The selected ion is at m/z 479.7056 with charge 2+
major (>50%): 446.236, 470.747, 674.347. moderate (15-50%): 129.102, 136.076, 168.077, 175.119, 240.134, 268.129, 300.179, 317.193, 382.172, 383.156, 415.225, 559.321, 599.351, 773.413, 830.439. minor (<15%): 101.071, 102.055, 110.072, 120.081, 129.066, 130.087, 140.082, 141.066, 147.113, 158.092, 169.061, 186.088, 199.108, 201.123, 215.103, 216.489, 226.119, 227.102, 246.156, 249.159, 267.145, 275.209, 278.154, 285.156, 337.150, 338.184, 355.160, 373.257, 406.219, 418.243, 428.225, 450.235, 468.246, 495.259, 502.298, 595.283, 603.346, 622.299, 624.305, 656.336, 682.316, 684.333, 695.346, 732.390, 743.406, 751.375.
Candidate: QEYMEMK (85%)
Modifications: none | Calculated mass: 957.3936 Da | Error: +3.2 ppm | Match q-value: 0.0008
Peaks accounted for: a1 = 101.071; E immonium = 102.055; y1-H2O = 129.102; y1-NH3 = 130.087; Y immonium = 136.076; y1 = 147.113; y2 = 278.154
Looks chimeric with: QGVDIEAAR/2 at m/z 479.75, with y1 = 175.119; b2 = 186.088; y2 = 246.156; b3 = 285.156; y3 = 317.193; y4 = 446.236; y5 = 559.321; y6 = 674.347; y7 = 773.413; y8 = 830.439

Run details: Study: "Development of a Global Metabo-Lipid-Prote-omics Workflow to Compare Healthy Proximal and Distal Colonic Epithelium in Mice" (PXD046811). organism=Mus musculus. Experimental condition: genotype: wild type; health: healthy. The peptides result from digestion with trypsin. Fragmentation by HCD; spectra measured on Q Exactive HF-X.